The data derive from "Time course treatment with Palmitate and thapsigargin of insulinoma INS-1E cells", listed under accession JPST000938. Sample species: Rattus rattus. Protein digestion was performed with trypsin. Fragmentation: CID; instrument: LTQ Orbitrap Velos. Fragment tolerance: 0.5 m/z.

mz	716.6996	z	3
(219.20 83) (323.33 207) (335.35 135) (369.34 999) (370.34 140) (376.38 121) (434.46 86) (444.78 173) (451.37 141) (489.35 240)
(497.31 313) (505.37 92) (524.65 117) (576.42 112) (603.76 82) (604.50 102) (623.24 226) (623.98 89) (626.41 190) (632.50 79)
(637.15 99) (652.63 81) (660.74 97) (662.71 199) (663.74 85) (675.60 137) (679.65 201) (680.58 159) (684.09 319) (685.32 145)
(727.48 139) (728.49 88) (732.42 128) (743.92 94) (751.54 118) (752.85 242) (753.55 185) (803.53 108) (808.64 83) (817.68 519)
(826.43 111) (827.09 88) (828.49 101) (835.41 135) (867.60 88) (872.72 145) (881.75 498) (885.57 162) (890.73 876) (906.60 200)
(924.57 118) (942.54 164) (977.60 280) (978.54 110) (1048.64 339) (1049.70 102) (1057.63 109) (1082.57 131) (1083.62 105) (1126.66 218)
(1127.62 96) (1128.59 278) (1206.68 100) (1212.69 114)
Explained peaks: 369.34 is y3, 497.31 is y4, 626.41 is y5, 727.48 is y6, 828.49 is y7, 885.57 is y8, 942.54 is y9, 505.37 is b2, 576.42 is b3, 906.60 is b7, 977.60 is b8, 1048.64 is b9, 1206.68 is b11, 632.50 is b12^2, 826.43 is b16^2, 890.73 is b17^2, 924.57 is y9-H2O, 817.68 is b16-H2O^2, 881.75 is b17-H2O^2, 370.34 is y3+i, 978.54 is b8+i, 1049.70 is b9+i
Call: (+304.21)-EAAGTTAAAGTGGTTEQPPR
Certainty: 99%
Modifications: an iTRAQ 8-plex tag on the N-terminus; Formula: C81[13C]7H146N27[15N]O34; Calculated mass: 2147.0761 Da; Share of listed intensity explained: 49%; Bonds covered: 12 of 19; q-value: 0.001; Protein: U4/U6.U5 tri-snRNP-associated protein 1 (Sart1, Q5XIW8); Order taken from the database: E1-A2, G4-A7, G10-T11, P18-R20